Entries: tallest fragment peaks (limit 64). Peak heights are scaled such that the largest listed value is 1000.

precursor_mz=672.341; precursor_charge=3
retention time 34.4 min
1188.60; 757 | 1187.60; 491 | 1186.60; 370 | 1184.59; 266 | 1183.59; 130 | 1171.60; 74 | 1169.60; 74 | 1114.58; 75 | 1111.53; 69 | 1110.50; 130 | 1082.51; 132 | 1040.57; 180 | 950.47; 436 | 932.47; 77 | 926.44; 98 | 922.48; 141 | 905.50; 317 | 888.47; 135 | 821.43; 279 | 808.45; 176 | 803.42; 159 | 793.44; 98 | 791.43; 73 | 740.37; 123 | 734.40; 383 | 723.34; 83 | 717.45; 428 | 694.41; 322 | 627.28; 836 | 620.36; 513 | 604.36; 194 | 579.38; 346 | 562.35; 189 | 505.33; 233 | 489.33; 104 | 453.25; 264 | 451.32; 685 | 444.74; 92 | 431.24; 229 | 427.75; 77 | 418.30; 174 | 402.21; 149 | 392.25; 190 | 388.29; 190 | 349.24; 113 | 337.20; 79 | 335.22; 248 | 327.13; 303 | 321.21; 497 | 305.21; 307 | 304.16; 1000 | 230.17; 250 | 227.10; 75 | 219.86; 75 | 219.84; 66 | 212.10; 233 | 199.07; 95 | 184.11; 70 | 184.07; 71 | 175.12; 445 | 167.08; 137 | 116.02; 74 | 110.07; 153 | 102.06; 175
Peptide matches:
#1 [+304.2071]-SLDNSEC[+57.0215]PNDQK[+304.2071] (almost certain, 99%)
Formula: C70[13C]14H137N19[15N]4O31S
Calculated mass: 2013.9923 Da
Matched intensity: 41%
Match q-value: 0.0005
Neutral mass: 2014.001 Da
Residues whose order the peaks leave open: none
Peaks accounted for:
1188.60; 757 none | 1187.60; 491 none | 1186.60; 370 none | 1184.59; 266 none | 1183.59; 130 none | 1171.60; 74 none | 1169.60; 74 none | 1114.58; 75 none | 1111.53; 69 none | 1110.50; 130 b7 | 1082.51; 132 a7 | 1040.57; 180 none | 950.47; 436 b6 | 932.47; 77 none | 926.44; 98 none | 922.48; 141 a6 | 905.50; 317 y5 | 888.47; 135 y5-NH3 | 821.43; 279 b5 | 808.45; 176 y4 | 803.42; 159 b5-H2O | 793.44; 98 a5 | 791.43; 73 y4-NH3 | 740.37; 123 none | 734.40; 383 b4 | 723.34; 83 none | 717.45; 428 none | 694.41; 322 y3 | 627.28; 836 none | 620.36; 513 b3 | 604.36; 194 none | 579.38; 346 y2 | 562.35; 189 y2-NH3 | 505.33; 233 b2 | 489.33; 104 none | 453.25; 264 y5^2+ | 451.32; 685 y1 | 444.74; 92 y5-NH3^2+ | 431.24; 229 none | 427.75; 77 none | 418.30; 174 none | 402.21; 149 none | 392.25; 190 b1 | 388.29; 190 none | 349.24; 113 none | 337.20; 79 none | 335.22; 248 none | 327.13; 303 internal PND | 321.21; 497 none | 305.21; 307 tag ion | 304.16; 1000 none | 230.17; 250 none | 227.10; 75 none | 219.86; 75 none | 219.84; 66 none | 212.10; 233 none | 199.07; 95 none | 184.11; 70 none | 184.07; 71 none | 175.12; 445 none | 167.08; 137 none | 116.02; 74 none | 110.07; 153 none | 102.06; 175 imm(E)

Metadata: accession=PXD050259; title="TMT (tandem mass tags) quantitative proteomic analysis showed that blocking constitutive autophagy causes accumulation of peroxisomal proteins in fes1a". organism=Arabidopsis thaliana. Sample conditions: material: seedlings; medium: MS solid medium. Peptides were produced with trypsin as the protease. Measured on Q Exactive HF (HCD).